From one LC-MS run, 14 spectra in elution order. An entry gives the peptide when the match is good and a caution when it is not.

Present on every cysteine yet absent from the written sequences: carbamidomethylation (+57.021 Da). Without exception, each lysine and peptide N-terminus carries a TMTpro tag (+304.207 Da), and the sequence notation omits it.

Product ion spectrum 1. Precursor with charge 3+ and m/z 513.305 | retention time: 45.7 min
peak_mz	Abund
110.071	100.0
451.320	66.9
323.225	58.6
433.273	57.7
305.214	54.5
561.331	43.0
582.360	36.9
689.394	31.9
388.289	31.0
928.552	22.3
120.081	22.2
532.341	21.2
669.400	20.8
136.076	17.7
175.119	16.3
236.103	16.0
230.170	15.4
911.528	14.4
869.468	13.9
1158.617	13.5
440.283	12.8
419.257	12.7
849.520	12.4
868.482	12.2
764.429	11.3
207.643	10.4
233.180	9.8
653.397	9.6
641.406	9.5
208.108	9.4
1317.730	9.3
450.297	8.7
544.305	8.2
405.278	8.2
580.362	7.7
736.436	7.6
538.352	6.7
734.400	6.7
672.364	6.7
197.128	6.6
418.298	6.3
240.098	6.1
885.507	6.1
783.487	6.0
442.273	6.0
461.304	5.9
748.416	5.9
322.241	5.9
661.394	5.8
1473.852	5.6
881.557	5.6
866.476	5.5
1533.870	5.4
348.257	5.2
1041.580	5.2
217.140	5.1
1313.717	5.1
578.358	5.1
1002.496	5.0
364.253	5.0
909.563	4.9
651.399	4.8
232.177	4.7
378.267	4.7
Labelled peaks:
whole tag 305.214
a1 405.278
b1 433.273
y1 451.320
b2-NH3 544.305
b2 561.331
y2 582.360
y3 653.397
a3 661.394
b3-NH3 672.364
b3 689.394
y4 736.436
y5 849.520
b5-NH3 868.482
b5 885.507
Top hit: QQQLT(-h2o)AMK [fairly high]
Elemental formula: C55[13C]14H118N14[15N]4O18S; Explained intensity: 37%; Residues whose order the peaks leave open: none

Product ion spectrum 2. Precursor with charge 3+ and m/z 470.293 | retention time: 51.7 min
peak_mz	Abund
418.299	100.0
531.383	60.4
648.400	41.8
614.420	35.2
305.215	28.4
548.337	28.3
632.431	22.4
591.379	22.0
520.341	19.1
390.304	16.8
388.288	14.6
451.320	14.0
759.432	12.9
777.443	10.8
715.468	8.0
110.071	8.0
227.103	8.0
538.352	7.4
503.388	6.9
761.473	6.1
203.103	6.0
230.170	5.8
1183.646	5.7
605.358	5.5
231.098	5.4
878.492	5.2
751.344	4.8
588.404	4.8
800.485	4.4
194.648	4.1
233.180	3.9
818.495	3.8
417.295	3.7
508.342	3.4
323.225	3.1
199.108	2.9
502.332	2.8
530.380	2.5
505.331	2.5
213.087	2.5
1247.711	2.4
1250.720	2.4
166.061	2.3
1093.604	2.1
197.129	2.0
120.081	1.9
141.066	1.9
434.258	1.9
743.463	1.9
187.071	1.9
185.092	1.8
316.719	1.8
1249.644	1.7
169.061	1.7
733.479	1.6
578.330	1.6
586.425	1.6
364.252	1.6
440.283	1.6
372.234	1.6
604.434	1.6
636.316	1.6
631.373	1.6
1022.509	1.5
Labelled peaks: no ion series assigned
Top hit: unassigned

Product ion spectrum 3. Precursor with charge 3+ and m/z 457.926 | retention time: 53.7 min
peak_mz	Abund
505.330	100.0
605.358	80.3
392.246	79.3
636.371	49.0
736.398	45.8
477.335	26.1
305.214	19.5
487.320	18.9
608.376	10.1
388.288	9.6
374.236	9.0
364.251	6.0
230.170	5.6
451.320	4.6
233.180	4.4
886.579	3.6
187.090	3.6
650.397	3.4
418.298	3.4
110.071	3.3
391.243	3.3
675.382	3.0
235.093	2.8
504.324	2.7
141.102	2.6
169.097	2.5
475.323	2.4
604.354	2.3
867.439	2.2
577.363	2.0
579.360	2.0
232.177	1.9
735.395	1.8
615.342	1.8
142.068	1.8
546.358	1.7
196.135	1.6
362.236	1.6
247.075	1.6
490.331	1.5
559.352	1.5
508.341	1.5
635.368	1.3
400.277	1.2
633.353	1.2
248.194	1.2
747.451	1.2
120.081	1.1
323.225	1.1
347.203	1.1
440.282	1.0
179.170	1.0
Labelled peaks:
whole tag 305.214
a1 364.251
b1 392.246
y1 451.320
a2 477.335
b2-H2O 487.320
y2-H2O 490.331
b2 505.330
y2 508.341
y3 605.358
a3 608.376
b3 636.371
y4 736.398
y5 867.439
Top hit: SIMMD(-h2o)GK [fairly high]
Elemental formula: C47[13C]14H104N10[15N]4O16S2; Explained intensity: 82%; Residues whose order the peaks leave open: none

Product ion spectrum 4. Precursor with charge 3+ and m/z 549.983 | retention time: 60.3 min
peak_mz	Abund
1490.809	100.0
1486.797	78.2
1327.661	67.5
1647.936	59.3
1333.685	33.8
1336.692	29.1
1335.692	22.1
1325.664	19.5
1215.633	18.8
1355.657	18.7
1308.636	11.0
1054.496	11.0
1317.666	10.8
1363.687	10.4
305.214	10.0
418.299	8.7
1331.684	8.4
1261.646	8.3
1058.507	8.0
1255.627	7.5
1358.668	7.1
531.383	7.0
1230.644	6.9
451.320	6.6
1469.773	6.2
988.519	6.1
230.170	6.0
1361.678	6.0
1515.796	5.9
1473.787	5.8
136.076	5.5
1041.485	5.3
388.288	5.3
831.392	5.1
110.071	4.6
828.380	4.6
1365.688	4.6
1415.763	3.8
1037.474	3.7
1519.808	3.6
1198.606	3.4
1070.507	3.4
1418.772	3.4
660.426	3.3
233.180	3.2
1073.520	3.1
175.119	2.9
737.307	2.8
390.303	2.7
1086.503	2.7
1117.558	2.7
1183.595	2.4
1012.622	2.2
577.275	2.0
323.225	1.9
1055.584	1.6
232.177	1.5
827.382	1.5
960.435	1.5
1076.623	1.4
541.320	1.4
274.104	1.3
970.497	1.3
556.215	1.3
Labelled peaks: no ion series assigned
Top hit: no confident match

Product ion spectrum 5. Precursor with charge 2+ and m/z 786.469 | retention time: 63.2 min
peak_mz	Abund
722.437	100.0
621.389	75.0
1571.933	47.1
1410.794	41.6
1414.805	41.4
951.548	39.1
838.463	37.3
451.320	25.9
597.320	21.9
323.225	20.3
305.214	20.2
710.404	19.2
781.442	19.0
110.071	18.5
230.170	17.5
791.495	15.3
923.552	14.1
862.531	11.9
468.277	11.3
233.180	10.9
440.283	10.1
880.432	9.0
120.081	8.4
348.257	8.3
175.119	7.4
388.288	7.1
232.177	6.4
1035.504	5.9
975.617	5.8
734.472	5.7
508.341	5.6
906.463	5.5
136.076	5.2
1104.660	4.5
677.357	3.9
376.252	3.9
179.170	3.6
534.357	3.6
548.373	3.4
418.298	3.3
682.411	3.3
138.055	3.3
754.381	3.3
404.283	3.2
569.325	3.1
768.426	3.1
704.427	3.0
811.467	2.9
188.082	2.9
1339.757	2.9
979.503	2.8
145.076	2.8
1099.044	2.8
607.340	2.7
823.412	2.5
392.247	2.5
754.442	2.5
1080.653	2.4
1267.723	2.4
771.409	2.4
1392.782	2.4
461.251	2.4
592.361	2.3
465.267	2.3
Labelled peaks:
imm Y 136.076
whole tag 305.214
a1 440.283
y1 451.320
b1 468.277
y2 508.341
a2 569.325
b2 597.320
y3 621.389
a3 682.411
b3 710.404
y4 734.472
b4 781.442
y5 791.495
b5 838.463
y6 862.531
a6 923.552
b6 951.548
y7 975.617
y8 1104.660
p 1571.933
Top hit: YELAGLP(ox)GK [fairly high]
Elemental formula: C60[13C]14H120N12[15N]4O20; Explained intensity: 51%; Residues whose order the peaks leave open: none

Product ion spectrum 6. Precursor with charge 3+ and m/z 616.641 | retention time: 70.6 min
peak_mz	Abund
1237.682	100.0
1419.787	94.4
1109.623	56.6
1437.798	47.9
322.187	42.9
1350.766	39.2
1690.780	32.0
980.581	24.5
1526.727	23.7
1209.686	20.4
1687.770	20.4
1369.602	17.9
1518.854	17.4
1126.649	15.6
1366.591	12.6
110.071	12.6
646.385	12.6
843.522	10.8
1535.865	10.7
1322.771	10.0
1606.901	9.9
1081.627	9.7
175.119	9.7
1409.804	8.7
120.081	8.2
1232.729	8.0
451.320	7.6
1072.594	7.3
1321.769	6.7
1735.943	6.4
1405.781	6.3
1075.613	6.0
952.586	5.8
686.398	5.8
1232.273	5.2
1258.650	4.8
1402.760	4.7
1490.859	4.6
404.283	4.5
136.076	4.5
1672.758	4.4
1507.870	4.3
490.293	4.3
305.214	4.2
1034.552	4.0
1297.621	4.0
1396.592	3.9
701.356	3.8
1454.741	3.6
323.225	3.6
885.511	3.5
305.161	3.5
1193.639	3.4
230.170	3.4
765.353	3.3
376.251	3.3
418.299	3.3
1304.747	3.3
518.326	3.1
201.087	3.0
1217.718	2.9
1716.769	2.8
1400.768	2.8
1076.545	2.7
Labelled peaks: no ion series assigned
Top hit: no confident match

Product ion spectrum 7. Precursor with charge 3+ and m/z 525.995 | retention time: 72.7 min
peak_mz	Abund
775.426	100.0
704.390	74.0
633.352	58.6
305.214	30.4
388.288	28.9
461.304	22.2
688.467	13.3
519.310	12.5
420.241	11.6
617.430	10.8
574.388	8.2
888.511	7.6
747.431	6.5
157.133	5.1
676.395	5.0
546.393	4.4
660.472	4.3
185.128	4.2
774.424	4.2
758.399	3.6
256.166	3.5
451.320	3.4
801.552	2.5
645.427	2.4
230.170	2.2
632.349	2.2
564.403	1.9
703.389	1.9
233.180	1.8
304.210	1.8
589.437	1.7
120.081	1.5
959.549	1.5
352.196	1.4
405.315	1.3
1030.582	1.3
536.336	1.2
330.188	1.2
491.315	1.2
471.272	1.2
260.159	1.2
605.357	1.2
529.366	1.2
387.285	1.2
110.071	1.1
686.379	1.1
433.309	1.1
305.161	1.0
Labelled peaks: no ion series assigned
Top hit: no peptide assigned

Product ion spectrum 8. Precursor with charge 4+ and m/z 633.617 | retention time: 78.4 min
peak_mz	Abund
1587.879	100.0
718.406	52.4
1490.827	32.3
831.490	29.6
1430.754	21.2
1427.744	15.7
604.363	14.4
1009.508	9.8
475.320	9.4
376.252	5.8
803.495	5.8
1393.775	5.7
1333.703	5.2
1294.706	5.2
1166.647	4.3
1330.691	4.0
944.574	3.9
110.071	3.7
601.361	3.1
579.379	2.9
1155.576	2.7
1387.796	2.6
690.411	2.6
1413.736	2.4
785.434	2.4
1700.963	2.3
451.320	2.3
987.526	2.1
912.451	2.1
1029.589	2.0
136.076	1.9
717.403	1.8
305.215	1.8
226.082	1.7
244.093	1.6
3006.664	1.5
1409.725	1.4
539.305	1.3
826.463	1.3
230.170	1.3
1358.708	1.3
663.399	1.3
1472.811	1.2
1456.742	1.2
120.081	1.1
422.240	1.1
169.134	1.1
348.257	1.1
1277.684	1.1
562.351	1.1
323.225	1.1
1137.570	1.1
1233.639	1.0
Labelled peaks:
imm H 110.071
int(EN-H2O) 226.082
int(EN) 244.093
whole tag 305.215
a1 348.257
b1 376.252
int(PPVQ) 422.240
y1 451.320
b2 475.320
y2-NH3 562.351
y2 579.379
b3 604.363
a4 690.411
b4 718.406
y11-H2O++ 785.434
a5 803.495
b5 831.490
b6 944.574
y6 1029.589
y7 1166.647
y8-NH3 1277.684
y8 1294.706
y9 1393.775
y10-H2O 1472.811
y10 1490.827
y11 1587.879
y12 1700.963
Top hit: AVENLIPPVQHSLLDQK and a sodium ion in place of a proton (+21.982 Da), position not fixed by the fragments [fairly high]

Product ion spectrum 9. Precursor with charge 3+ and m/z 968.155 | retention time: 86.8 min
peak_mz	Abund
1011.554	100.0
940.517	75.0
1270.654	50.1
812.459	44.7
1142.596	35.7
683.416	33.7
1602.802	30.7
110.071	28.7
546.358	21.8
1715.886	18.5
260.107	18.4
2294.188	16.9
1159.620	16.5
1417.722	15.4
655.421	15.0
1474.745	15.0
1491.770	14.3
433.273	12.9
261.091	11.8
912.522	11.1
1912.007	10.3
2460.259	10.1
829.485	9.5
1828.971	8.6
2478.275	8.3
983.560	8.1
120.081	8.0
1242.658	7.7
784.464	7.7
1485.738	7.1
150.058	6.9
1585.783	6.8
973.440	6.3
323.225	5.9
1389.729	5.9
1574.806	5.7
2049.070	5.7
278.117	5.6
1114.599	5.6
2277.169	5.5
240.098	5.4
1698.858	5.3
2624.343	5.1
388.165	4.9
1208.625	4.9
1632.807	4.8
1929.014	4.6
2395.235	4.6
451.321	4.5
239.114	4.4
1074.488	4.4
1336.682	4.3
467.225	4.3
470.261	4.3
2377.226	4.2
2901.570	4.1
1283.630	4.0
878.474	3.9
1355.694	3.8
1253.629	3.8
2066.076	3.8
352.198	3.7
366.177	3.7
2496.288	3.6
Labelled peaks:
imm H 110.071
imm F 120.081
y1 150.058
int(TH) 239.114
y2-H2O 260.107
y2-NH3 261.091
y2 278.117
int(LTH) 352.198
int(HLD) 366.177
y3-H2O 388.165
b1 433.273
int(THLD) 467.225
b2 546.358
a3 655.421
b3 683.416
a4 784.464
b4 812.459
a5 912.522
b5 940.517
y8 973.440
a6 983.560
b6 1011.554
y9 1074.488
a7 1114.599
b7 1142.596
a8 1242.658
b8-NH3 1253.629
b8 1270.654
y11-NH3 1283.630
a9 1389.729
b9 1417.722
b10 1474.745
y13 1485.738
a11 1574.806
b11-NH3 1585.783
b11 1602.802
y14 1632.807
b12-NH3 1698.858
b12 1715.886
b13 1828.971
b14-H2O 1912.007
b15-H2O 2049.070
b17-H2O 2277.169
Top hit: QLHEQAMQFGQLLTHLDTTQQM [high]
Elemental formula: C119[13C]7H201N33[15N]2O39S2; Explained intensity: 83%; Peptide ends: one end was not made by the enzyme; Residues whose order the peaks leave open: H15-Q20

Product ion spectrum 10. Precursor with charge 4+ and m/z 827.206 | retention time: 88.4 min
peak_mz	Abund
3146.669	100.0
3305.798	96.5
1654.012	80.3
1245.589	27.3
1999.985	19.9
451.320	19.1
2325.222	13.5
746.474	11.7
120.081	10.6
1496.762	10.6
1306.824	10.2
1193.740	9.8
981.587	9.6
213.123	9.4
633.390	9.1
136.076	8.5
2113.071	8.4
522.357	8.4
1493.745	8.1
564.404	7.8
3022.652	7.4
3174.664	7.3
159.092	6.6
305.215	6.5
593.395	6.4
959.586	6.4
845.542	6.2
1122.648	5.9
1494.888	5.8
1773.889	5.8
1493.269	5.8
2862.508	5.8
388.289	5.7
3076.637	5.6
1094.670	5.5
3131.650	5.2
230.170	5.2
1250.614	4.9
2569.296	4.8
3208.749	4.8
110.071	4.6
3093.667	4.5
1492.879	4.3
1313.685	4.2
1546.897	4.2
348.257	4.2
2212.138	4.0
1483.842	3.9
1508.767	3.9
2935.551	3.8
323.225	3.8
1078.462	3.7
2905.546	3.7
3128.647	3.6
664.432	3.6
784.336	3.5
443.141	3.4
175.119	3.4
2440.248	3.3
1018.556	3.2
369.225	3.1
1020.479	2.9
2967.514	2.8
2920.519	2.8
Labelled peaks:
imm F 120.081
y2 213.123
whole tag 305.215
b3 981.587
b4 1094.670
b5 1193.740
b6 1306.824
y16 1773.889
y18 1999.985
y19 2113.071
y20 2212.138
y21 2325.222
y22 2440.248
y23 2569.296
b21 3022.652
b22-NH3 3076.637
b22 3093.667
p 3305.798
Top hit: KEDLVLPEFLQLPSQRPGSQEAPP and a sodium ion in place of a proton (+21.982 Da), position not fixed by the fragments [low]

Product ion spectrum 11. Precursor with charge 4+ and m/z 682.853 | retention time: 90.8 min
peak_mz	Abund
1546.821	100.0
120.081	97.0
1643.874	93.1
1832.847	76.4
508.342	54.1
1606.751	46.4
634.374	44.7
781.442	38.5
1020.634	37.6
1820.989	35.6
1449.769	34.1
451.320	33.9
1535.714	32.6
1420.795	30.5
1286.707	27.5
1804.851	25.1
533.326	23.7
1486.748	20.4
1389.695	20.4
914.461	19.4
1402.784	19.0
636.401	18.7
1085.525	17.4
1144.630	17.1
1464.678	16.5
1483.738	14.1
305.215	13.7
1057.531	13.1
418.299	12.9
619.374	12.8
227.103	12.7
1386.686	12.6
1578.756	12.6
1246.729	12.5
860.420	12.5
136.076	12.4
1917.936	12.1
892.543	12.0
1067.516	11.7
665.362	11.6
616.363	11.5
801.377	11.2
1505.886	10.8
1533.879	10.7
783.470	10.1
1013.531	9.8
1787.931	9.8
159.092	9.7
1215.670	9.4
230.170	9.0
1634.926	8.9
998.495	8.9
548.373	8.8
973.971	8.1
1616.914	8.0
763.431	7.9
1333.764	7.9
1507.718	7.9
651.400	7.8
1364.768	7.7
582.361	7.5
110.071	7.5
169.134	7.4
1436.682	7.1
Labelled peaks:
imm F 120.081
imm Y 136.076
whole tag 305.215
b1 418.299
y1 451.320
y2 508.342
b2 533.326
b3-H2O 616.363
y3-NH3 619.374
b3 634.374
y3 636.401
b4-H2O 763.431
b4 781.442
y4 783.470
b6 998.495
a7 1057.531
b7-H2O 1067.516
b7 1085.525
y7 1144.630
y8 1215.670
y9 1286.707
y10 1449.769
y11 1546.821
y12 1643.874
y14 1787.931
a14 1804.851
b14 1832.847
Top hit: LDTFCGSPPYAAPELFQGK + a sodium ion in place of a proton (+21.982 Da) (site open) [fairly high]

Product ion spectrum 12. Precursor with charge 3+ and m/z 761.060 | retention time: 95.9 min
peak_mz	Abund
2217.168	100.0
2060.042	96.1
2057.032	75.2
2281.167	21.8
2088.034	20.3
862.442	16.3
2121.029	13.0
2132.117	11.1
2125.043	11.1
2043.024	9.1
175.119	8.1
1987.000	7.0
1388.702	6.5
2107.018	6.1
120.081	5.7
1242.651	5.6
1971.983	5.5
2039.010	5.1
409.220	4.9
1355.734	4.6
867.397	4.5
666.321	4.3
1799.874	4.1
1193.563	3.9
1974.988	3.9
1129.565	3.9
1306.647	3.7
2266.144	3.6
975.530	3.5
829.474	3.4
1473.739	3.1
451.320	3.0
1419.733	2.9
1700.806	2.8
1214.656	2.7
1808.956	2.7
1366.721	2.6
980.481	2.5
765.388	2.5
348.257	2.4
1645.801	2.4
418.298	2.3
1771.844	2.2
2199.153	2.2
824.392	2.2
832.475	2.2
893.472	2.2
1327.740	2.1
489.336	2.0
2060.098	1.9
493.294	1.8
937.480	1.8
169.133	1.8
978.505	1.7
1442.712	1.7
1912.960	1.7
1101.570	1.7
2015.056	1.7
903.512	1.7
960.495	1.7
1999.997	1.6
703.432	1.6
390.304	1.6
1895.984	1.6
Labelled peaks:
imm F 120.081
y1 175.119
a1 390.304
y3 409.220
b1 418.298
b2 489.336
y6 666.321
y7 765.388
y8 862.442
y9 975.530
b7-CH4SO 1129.565
b7 1193.563
b8-CH4SO 1242.651
b8 1306.647
b9-CH4SO 1355.734
y12 1366.721
b9 1419.733
y14 1645.801
y16-CH4SO 1799.874
b14-CH4SO 1808.956
b15-CH4SO 1895.984
p 2281.167
Top hit: LAM(ox)QEFMILPVGAESFR + a sodium ion in place of a proton (+21.982 Da) (site open) [low]

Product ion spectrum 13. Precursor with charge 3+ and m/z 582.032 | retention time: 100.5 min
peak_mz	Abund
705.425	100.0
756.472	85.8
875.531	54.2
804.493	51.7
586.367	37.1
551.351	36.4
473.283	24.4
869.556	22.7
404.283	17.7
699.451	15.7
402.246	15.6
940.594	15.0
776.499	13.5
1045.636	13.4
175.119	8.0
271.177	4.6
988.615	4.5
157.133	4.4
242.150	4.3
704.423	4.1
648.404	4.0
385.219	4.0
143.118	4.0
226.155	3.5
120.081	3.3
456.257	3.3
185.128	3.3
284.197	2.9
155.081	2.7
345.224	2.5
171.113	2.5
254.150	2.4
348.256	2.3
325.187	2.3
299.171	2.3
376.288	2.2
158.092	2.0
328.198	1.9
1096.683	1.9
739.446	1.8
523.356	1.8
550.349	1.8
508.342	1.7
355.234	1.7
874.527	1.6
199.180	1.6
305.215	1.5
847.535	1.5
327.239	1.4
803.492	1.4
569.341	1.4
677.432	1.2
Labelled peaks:
imm F 120.081
int(VA-CO) 143.118
int(PG) 155.081
int(AL-CO) 157.133
y1-NH3 158.092
int(VA) 171.113
y1 175.119
int(AL) 185.128
int(ALG) 242.150
int(PGV) 254.150
y2-NH3 271.177
int(VAL) 284.197
int(IAGG) 299.171
whole tag 305.215
int(PGVA) 325.187
y3-NH3 328.198
y3 345.224
int(ALGI) 355.234
a1 376.288
y4-NH3 385.219
y4 402.246
b1 404.283
y5-NH3 456.257
y5 473.283
a2 523.356
b2 551.351
y6-NH3 569.341
y6 586.367
b3 648.404
a4 677.432
y7 699.451
b4 705.425
y8-NH3 739.446
y8 756.472
a5 776.499
b5 804.493
a6 847.535
y9 869.556
b6 875.531
y10 940.594
b7 988.615
b8 1045.636
y12 1096.683
Top hit: VFPGVALGIIAGGIR [high]
Elemental formula: C76[13C]7H139N19[15N]2O19; Explained intensity: 97%; Peptide ends: one end was not made by the enzyme; Residues whose order the peaks leave open: G13-I14

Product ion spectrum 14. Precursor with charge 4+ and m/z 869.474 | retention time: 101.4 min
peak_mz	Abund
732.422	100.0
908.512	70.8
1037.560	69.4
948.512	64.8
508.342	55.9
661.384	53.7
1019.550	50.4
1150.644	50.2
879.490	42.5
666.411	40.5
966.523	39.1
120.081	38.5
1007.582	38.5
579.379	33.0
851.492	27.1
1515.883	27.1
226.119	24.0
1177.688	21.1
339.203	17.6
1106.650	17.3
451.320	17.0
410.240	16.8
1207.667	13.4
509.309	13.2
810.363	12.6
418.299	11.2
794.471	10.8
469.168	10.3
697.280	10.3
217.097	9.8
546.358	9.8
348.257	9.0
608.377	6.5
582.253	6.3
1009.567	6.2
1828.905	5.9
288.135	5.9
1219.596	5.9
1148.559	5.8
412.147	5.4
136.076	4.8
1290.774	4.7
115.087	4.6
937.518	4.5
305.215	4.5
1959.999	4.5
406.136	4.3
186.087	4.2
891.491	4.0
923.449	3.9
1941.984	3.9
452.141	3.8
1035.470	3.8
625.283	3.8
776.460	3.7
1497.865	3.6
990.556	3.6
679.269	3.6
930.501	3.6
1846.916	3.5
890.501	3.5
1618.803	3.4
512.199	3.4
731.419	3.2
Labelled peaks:
imm F 120.081
int(GQ) 186.087
int(PQ) 226.119
whole tag 305.215
int(LPQ) 339.203
int(PQIA) 410.240
int(QN(-nh3)AD) 412.147
b1 418.299
y1 451.320
y2 508.342
int(PQIAV) 509.309
b2 546.358
y3 579.379
int(PQIAVV) 608.377
b3 661.384
y4 666.411
b4 732.422
y5-H2O 776.460
y5 794.471
y6 851.492
b5 879.490
y7-H2O 890.501
y7-NH3 891.491
y7 908.512
b6-H2O 948.512
b6 966.523
y8-NH3 990.556
y8 1007.582
a7 1009.567
b7-H2O 1019.550
b7 1037.560
y9 1106.650
b8 1150.644
y10 1177.688
b9 1207.667
y11 1290.774
y13-H2O 1497.865
y13 1515.883
b13 1618.803
b15-H2O 1828.905
b15 1846.916
b16-H2O 1941.984
b16 1959.999
Top hit: LQDAFSAIGQN(-nh3)ADLDLPQIAVVGGQSAGK [low] / LQDAFSAIGQ(-nh3)NADLDLPQIAVVGGQSAGK [very low]
Localization is not certain.

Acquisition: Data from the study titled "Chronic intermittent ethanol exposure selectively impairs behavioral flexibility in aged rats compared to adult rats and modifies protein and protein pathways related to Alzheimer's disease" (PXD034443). Source organism: Rattus norvegicus. The sample: material: hippocampus; time: aged (70 weeks old at start); tmt mix: ethanol gavage and water gavage rats; fraction: 8. The proteins had been digested by trypsin. Source instrument: Q Exactive HF.